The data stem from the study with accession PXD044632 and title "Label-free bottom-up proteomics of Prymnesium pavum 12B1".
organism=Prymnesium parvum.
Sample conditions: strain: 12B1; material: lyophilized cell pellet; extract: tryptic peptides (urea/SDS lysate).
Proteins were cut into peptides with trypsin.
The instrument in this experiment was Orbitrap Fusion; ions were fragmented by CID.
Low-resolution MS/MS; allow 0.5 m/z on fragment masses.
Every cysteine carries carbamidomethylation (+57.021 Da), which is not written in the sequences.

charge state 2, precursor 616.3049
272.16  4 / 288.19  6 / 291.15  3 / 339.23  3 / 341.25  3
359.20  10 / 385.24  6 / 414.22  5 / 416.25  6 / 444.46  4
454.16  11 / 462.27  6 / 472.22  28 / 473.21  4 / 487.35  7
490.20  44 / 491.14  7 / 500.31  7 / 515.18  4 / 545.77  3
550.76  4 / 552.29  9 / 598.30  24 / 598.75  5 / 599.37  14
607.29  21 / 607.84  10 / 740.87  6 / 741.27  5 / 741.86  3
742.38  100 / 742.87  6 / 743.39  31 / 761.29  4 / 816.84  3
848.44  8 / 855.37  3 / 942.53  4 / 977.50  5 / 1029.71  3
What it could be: {"MASSLPSAAGSPR": "99%"}
Mods: none; Elemental formula: C50H86N16O18S; Precursor error: -6.0 ppm; Intensity explained: 55%; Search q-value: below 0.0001; Taxon: Prymnesium parvum; Order not fixed by the main ion series: A2-L5, P6-A8, G10-R13
Peak labels: 416.25 y4, 487.35 y5, 742.38 y8, 550.76 y12(2+), 490.20 b5, 341.25 y3-H2O, 472.22 b5-H2O, 855.37 b10-H2O, 462.27 a5, 359.20 y3 or b4-H2O, 607.29 precursor-H2O(2+), 491.14 b5 M+1